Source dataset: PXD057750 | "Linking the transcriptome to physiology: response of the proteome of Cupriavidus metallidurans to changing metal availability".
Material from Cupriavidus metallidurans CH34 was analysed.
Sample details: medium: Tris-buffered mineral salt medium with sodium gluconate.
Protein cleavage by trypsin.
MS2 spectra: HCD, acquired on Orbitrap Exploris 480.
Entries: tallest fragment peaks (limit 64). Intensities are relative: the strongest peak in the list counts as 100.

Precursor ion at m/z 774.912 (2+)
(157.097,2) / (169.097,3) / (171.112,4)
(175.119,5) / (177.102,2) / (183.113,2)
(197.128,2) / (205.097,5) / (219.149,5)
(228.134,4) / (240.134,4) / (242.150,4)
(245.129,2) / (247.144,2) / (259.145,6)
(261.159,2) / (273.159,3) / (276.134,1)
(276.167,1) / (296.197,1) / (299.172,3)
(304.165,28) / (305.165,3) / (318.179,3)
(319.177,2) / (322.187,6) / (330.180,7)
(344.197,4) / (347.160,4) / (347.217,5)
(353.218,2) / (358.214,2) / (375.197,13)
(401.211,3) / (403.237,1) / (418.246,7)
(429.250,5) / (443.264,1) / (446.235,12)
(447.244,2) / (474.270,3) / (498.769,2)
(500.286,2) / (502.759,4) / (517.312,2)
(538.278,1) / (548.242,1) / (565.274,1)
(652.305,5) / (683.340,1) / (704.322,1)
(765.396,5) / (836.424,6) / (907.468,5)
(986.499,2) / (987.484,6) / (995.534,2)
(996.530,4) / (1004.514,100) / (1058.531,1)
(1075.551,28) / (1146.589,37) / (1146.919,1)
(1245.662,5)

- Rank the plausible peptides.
  VGFVAAPAALSNEFR - near certain

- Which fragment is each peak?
  1004.514,y_9
1146.589,y_11
1075.551,y_10
304.165,b_3
987.484,y_9-NH3
322.187,y_2
836.424,y_7
219.149,int(FV-CO)
652.305,y_5
175.119,y_1
205.097,int(GF)
907.468,y_8
1245.662,y_12
765.396,y_6
171.112,int(VA)
240.134,int(AAP)
502.759,y_9 2+
242.150,int(VAA)
318.179,int(FVA)
305.165,y_2-NH3
474.270,b_5
169.097,int(AP)
353.218,int(PAAL)
177.102,int(GF-CO)
247.144,int(FV)
986.499,y_9-H2O
157.097,b_2
403.237,b_4
1058.531,y_10-NH3
548.242,y_4-NH3
276.167,a_3
538.278,y_10 2+
565.274,y_4

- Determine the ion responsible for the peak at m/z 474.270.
  At m/z 474.270 the ion is b_5, which denotes the first 5 residues (VGFVA), charge 1+.

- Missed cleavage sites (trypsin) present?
  No missed sites.

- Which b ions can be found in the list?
  b2, b3, b4 and b5.

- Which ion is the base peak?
  That's y_9 at m/z 1004.514, in other words the last 9 residues (PAALSNEFR), charge 1+.